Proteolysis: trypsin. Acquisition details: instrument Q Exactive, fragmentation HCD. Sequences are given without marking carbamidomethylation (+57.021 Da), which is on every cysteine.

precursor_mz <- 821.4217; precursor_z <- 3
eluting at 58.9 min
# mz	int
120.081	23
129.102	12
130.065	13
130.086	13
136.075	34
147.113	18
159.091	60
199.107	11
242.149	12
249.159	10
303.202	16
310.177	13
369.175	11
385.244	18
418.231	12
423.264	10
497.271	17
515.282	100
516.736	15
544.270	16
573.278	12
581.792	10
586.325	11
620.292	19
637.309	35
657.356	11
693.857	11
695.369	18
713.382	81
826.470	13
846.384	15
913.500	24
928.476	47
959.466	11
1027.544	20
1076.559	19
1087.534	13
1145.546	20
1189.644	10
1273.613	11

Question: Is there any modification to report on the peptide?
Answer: Yes, the peptide bears deamidation on N18.

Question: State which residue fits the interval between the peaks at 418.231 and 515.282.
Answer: The gap is 97.051, which matches proline (P), residue mass 97.053.

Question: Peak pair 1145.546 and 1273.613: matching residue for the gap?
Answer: The observed gap, 128.067, agrees with the residue mass of glutamine (Q), 128.059.

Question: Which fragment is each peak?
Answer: [(147.113, "y1+"), (303.202, "y3+"), (418.231, "y4+"), (515.282, "y5+"), (713.382, "y7+"), (826.470, "y8+"), (913.500, "y9+"), (1076.559, "y10+"), (1189.644, "y11+"), (620.292, "b5+"), (846.384, "b7+"), (516.736, "b8++"), (1145.546, "b9+"), (573.278, "b9++"), (1273.613, "b10+"), (637.309, "b10++"), (693.857, "b11++"), (129.102, "y1-H2O+"), (130.086, "y1-NH3+"), (695.369, "y7-H2O+"), (586.325, "y11-H2O++"), (199.107, "internal-PT"), (242.149, "internal-LQ"), (369.175, "internal-PN[Deamidated]GV"), (136.075, "imm(Y)"), (159.091, "imm(W)")]

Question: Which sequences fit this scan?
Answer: WPAQHPEWLQLYSLPTPN[Deamidated]GVK
Confidence: confident

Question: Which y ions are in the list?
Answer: y1, y3, y4, y5, y7, y8, y9, y10 and y11.

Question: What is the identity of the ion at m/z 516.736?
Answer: At m/z 516.736: b8++, corresponding to the first 8 residues (WPAQHPEW), charge 2+.